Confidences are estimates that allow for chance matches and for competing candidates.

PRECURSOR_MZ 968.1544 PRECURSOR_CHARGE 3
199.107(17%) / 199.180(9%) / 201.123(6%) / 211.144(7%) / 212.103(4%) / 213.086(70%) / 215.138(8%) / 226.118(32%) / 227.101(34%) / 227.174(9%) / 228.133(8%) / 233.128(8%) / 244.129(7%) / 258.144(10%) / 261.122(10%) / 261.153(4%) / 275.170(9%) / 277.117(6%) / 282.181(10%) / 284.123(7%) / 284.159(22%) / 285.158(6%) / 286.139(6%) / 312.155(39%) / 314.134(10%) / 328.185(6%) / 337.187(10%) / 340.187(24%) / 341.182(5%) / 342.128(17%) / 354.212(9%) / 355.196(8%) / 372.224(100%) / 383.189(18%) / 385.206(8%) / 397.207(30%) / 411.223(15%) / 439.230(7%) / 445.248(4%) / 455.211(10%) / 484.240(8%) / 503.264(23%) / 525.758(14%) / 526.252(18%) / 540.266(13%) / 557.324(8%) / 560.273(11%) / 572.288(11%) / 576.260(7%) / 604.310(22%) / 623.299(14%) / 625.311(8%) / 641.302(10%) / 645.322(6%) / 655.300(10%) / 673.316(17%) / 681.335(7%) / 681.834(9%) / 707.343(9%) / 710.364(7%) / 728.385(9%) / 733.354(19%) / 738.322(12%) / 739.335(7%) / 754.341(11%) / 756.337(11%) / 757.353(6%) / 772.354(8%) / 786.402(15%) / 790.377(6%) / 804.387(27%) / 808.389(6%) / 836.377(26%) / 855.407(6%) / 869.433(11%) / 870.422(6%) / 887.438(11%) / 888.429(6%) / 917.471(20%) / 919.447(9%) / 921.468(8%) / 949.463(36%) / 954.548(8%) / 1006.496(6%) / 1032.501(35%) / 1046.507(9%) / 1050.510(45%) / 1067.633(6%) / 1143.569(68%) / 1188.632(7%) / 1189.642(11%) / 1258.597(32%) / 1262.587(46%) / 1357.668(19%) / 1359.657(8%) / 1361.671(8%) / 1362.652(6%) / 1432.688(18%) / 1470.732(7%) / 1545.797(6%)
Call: YPIADFEITPDVAIVDPELAETMPQK
Estimated confidence: confident
Alternative assignments: none found
Mods: none
Chemical formula: C132H204N28O43S
Precursor error: +1.9 ppm
Order not fixed by the main ion series: Y1-P2, I3-A4, P10-D11, Q25-K26
Peaks accounted for: 275.170 (y2 +QK); 372.224 (y3 +P); 503.264 (y4 +M); 604.310 (y5 +T); 733.354 (y6 +E); 804.387 (y7 +A); 917.471 (y8 +L); 1046.507 (y9 +E); 1143.569 (y10 +P); 572.288 (y10++); 1258.597 (y11 +D); 1357.668 (y12 +V); 1470.732 (y13 +I); 261.122 (b2 +YP); 445.248 (b4 +IA); 560.273 (b5 +D); 707.343 (b6 +F); 836.377 (b7 +E); 949.463 (b8 +I); 1050.510 (b9 +T); 1262.587 (b11 +PD); 1361.671 (b12 +V); 1432.688 (b13 +A); 1545.797 (b14 +I); 258.144 (y2-NH3); 354.212 (y3-H2O); 355.196 (y3-NH3); 869.433 (y16-H2O++); 1032.501 (b9-H2O); 233.128 (a2); 808.389 (a7); 921.468 (a8); 199.107 (internal TP); 211.144 (internal PI); 213.086 (internal PD); 215.138 (internal IT); 226.118 (internal PQ); 227.101 (internal PE); 277.117 (internal FE); 282.181 (internal PIA); 286.139 (internal DVA); 312.155 (internal PDV); 314.134 (internal TPD); 328.185 (internal IVD); 340.187 (internal PEL); 342.128 (internal DPE); 383.189 (internal PDVA); 397.207 (internal PIAD); 411.223 (internal PELA); 455.211 (internal DPEL); 540.266 (internal PELAE); 673.316 (internal PIADFE)

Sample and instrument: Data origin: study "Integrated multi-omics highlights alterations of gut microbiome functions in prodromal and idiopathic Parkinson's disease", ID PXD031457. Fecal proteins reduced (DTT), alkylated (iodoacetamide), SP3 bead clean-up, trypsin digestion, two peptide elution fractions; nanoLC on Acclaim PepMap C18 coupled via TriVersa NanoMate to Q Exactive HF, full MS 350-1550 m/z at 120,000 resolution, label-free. Cleavage enzyme: trypsin. The mass spectrometer used for acquisition was Q Exactive HF.